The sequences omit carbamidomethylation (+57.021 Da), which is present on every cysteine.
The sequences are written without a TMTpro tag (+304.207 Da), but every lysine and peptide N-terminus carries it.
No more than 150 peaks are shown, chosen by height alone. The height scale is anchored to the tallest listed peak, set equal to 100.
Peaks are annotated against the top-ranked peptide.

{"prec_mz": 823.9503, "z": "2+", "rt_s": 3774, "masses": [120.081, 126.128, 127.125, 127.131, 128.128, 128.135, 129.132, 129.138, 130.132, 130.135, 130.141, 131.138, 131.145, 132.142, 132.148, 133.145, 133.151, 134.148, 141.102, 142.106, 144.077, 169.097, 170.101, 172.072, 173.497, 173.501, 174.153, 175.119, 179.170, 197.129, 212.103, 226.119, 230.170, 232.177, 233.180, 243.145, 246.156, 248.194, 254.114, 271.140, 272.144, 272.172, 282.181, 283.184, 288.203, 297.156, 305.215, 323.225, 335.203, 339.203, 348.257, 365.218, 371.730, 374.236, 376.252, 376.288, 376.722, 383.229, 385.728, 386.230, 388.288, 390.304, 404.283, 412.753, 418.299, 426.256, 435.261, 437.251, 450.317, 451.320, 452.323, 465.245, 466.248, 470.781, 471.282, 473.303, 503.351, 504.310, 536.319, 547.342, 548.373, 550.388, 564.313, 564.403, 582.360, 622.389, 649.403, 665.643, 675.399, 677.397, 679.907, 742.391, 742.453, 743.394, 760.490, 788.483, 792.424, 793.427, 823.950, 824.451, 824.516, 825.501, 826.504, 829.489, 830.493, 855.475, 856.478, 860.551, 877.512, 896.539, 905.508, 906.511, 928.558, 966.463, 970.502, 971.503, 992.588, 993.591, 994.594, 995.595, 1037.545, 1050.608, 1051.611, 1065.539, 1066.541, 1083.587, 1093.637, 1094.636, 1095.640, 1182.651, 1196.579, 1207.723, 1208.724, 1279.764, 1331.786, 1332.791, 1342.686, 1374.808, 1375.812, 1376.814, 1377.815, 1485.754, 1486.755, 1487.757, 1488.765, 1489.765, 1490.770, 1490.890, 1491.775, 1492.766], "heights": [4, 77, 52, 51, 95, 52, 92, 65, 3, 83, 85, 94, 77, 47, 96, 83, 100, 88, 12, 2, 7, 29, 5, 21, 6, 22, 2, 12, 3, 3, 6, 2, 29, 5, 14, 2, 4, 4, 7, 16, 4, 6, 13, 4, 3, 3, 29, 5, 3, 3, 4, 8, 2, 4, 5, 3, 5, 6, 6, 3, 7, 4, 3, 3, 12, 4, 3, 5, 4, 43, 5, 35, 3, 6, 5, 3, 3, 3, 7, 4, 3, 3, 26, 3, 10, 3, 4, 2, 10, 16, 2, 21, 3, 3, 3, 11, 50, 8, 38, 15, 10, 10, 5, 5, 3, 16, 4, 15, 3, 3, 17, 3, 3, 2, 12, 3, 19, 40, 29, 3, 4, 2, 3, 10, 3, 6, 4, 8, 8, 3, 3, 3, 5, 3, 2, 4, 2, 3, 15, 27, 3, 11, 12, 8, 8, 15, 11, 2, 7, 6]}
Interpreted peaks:
451.320,y1+
582.360,y2+
742.391,y3+
855.475,y4+
970.502,y5+
1083.587,y6+
1182.651,y7+
465.245,b1+
564.313,b2+
677.397,b3+
792.424,b4+
905.508,b5+
1065.539,b6+
1196.579,b7+
437.251,a1+
536.319,a2+
649.403,a3+
877.512,a5+
1037.545,a6+
823.950,prec++
305.215,intact tag
126.128,reporter ion
127.125,reporter ion
127.131,reporter ion
128.128,reporter ion
128.135,reporter ion
129.132,reporter ion
129.138,reporter ion
130.132,reporter ion
130.135,reporter ion
130.141,reporter ion
131.138,reporter ion
131.145,reporter ion
132.142,reporter ion
132.148,reporter ion
133.145,reporter ion
133.151,reporter ion
134.148,reporter ion
452.323,y1+ 13C
466.248,b1+ 13C
743.394,y3+ 13C
793.427,b4+ 13C
824.451,prec++ 13C
856.478,y4+ 13C
906.511,b5+ 13C
971.503,y5+ 13C
1066.541,b6+ 13C
Assignment: CVIDICMK, high, 99%
Mods: only the fixed ones
Formula: C58[13C]14H125N13[15N]4O19S3
Precursor error: +0.6 ppm
Intensity explained: 69%
Cleavages seen: 7 of 7
Residues whose order the peaks leave open: none

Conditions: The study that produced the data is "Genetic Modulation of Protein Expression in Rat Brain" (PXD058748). Species sampled: Rattus norvegicus. The sample: material: whole brain. Peptides were produced with trypsin as the protease. Fragment spectra were generated by HCD and measured on Orbitrap Fusion.